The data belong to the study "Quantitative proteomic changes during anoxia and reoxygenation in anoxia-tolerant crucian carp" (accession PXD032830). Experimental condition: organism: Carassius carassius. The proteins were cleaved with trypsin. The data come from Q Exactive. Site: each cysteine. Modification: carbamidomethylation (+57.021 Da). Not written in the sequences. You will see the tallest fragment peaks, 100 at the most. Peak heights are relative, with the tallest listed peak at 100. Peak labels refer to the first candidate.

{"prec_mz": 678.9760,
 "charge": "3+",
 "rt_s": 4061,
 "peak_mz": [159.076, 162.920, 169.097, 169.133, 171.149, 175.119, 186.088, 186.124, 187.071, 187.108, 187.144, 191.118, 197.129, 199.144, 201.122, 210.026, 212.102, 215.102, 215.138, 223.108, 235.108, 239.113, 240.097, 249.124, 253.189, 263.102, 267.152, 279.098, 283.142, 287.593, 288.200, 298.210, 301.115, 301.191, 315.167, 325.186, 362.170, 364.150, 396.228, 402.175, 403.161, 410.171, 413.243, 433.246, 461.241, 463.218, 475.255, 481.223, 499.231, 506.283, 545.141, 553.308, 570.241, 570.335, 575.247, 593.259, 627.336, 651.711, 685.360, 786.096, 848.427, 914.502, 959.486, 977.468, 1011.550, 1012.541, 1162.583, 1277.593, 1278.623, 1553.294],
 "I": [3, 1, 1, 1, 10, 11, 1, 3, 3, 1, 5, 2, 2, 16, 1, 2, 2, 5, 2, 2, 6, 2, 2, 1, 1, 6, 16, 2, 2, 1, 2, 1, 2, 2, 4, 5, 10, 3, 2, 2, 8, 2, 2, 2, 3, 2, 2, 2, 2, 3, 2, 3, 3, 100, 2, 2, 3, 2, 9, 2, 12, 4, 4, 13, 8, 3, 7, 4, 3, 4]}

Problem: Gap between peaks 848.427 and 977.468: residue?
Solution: Observed difference: 129.041. Matching residue: glutamate (E). Residue mass: 129.043.

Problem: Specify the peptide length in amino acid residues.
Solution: Length: 17 residues.

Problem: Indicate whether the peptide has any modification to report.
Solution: Modifications to report: none.

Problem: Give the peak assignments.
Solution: 159.076 int(DA-CO) | 169.133 int(PV-CO) | 175.119 y1 | 186.088 int(AN) | 186.124 int(GK) | 187.071 int(DA) | 197.129 int(PV) | 235.108 int(FD-CO) | 263.102 int(FD) | 267.152 a2 | 279.098 int(YD) | 301.115 int(DAN) | 315.167 int(GKE) | 325.186 int(PVQ) | 410.171 b3 | 553.308 y5-NH3 | 570.335 y5 | 685.360 y6 | 848.427 y7 | 977.468 y8 | 1162.583 y10

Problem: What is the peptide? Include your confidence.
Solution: FFDANYDGKEYDPVQAR
Chance of being right: 0.98